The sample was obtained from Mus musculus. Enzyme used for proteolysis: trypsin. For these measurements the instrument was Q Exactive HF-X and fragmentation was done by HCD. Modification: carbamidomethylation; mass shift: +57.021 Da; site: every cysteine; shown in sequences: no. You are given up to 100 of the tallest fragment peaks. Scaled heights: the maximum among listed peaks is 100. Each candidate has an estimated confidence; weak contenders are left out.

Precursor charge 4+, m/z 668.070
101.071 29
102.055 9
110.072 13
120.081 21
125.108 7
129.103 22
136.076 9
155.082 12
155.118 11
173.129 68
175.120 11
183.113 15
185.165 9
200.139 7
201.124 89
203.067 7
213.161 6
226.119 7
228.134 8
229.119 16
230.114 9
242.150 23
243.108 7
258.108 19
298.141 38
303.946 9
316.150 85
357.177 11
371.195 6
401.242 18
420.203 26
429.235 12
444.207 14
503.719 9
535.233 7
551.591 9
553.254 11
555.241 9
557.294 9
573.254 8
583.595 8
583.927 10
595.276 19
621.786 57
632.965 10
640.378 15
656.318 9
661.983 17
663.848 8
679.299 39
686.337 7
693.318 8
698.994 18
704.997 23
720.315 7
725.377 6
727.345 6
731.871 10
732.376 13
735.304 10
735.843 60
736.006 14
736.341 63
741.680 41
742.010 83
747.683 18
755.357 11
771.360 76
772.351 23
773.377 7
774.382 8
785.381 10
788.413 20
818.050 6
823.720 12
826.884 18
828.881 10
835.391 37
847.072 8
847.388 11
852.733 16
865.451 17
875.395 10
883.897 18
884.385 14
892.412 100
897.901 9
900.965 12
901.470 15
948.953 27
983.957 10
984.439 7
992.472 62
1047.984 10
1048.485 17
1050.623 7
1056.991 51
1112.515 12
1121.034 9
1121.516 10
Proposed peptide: LSDLQESINQALDHVRDAEDMNR
Reliability: almost certain, 99%
Modifications: none
Molecular formula: C108H177N35O42S
Intensity explained: 70%
Backbone bonds with an ion: 19 of 22
From protein: Laminin subunit alpha-4 (Lama4, P97927)
Stretches of unproven order: R16-D17, A18-E19, M21-N22
Peak labels: imm(Q) = 101.071; imm(E) = 102.055; imm(H) = 110.072; a(2) = 173.129; y(1) = 175.120; b(2)-H2O = 183.113; internal IN-CO = 200.139; b(2) = 201.124; internal SD = 203.067; internal IN = 228.134; internal DL = 229.119; internal QE-CO = 230.114; internal LQ = 242.150; internal NQ = 243.108; internal QE = 258.108; b(3)-H2O = 298.141; b(3) = 316.150; internal DLQ = 357.177; internal LQE = 371.195; a(4) = 401.242; y(3) = 420.203; b(4) = 429.235; internal SDLQ = 444.207; y(8)(2+) = 503.719; y(4) = 535.233; y(9)(2+) = 553.254; b(5) = 557.294; y(15)(3+) = 595.276; y(10)(2+) = 621.786; y(17)(3+) = 661.983; y(11)(2+) = 679.299; b(6) = 686.337; y(18)(3+) = 704.997; y(6) = 735.304; y(12)(2+) = 735.843; y(12)(2+) M+1 = 736.341; y(19)(3+) = 747.683; b(7)-H2O = 755.357; y(13)(2+) = 771.360; y(20)(3+) = 785.381; y(21)(3+) = 823.720; y(14)-NH3(2+) = 826.884; y(14)(2+) = 835.391; y(22)(3+) = 852.733; y(15)-NH3(2+) = 883.897; y(15)(2+) = 892.412; b(16)-H2O(2+) = 901.470; y(16)(2+) = 948.953; y(17)-NH3(2+) = 983.957; y(17)(2+) = 992.472; y(18)-H2O(2+) = 1047.984; y(18)-NH3(2+) = 1048.485; y(18)(2+) = 1056.991; y(19)-NH3(2+) = 1112.515